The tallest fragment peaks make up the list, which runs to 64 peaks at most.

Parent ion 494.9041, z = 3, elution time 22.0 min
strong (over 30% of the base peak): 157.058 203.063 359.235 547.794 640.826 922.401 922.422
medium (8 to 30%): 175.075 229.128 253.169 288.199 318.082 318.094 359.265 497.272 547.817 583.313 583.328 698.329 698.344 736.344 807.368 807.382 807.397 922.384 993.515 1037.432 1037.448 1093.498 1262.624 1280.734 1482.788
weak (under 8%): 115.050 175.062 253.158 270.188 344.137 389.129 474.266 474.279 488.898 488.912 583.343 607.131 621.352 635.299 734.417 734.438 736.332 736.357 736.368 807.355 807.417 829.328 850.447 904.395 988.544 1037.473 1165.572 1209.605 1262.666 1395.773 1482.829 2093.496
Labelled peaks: 359.24 [y3 +LRA], 474.27 [y4 +D], 621.35 [y5 +F], 734.42 [y6 +L], 993.52 [y8 +CR], 497.27 [y8²⁺], 547.79 [y9²⁺ +T], 583.31 [y10²⁺ +A], 640.83 [y11²⁺ +D], 698.34 [y12²⁺ +D], 203.06 [b2 +SD], 318.09 [b3 +D], 389.13 [b4 +A], 229.13 [y2-NH3], 1262.62 [y11-H2O], 175.08 [a2], 488.90 [precursor-H2O³⁺], 270.19 [int. RL]
Suggested sequence: SDDATCRLFDLRA [high, 99%]
Molecular formula: C61H99N19O22S
Theoretical neutral mass: 1481.6933 Da
Intensity explained: 46%
Cleavages seen: 9 of 12
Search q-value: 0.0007

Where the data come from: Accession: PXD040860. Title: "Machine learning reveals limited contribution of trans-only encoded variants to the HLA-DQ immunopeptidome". Sample from Homo sapiens. Sample details: run type: fraction series; strain: IHW09060; material: HLA-homozygous B lymphoblastoid cells; medium: RPMI with 15% fetal bovine serum and sodium pyruvate; extract: HLA-DQ-bound peptides (SPVL3 antibody affinity eluate); fraction: RP-HPLC fraction 22. Sample preparation did not include digestion with a protease. Acquired on TripleTOF 5600.